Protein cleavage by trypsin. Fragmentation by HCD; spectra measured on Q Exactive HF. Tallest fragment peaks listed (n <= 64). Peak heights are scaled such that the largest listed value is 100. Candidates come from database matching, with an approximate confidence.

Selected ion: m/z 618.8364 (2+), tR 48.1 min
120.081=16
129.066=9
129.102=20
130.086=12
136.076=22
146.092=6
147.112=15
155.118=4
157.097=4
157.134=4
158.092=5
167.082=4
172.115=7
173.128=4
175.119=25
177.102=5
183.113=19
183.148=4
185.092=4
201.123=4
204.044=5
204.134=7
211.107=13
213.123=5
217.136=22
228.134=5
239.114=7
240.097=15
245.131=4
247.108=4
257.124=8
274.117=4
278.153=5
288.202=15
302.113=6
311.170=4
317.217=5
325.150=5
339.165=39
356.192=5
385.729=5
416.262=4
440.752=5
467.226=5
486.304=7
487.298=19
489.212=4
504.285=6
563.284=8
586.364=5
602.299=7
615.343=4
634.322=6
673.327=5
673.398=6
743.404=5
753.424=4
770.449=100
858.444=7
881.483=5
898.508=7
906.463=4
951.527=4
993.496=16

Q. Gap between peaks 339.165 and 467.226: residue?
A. The separation is 128.061, consistent with glutamine (Q) at residue mass 128.059.

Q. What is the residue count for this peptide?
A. It has 11 residues.

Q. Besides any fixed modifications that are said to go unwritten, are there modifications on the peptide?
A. Yes. To be listed: cyclisation to pyroglutamate on the N-terminus.

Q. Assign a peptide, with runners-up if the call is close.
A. [Gln->pyro-Glu]-QVQQPSVAQLR - 99%

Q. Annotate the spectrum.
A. 157.097 PS-28 internal, 158.092 y1-17, 167.082 PS-18 internal, 175.119 y1, 183.113 a2, 185.092 PS internal, 211.107 b2, 228.134 VQ internal, 257.124 QQ internal, 288.202 y2, 311.170 a3, 339.165 b3, 356.192 VQQ internal, 385.729 y7^2+, 416.262 y3, 440.752 y8-18^2+, 467.226 b4, 487.298 y4, 586.364 y5, 673.398 y6, 753.424 y7-17, 770.449 y7, 881.483 y8-17, 898.508 y8

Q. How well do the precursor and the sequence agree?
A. m/z (calc) = 618.8384; error = -3.2 ppm.

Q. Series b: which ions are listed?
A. b2, b3 and b4.

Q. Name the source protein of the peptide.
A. Pre-mRNA-splicing regulator WTAP (Wtap, Q9ER69), residues 99 to 109.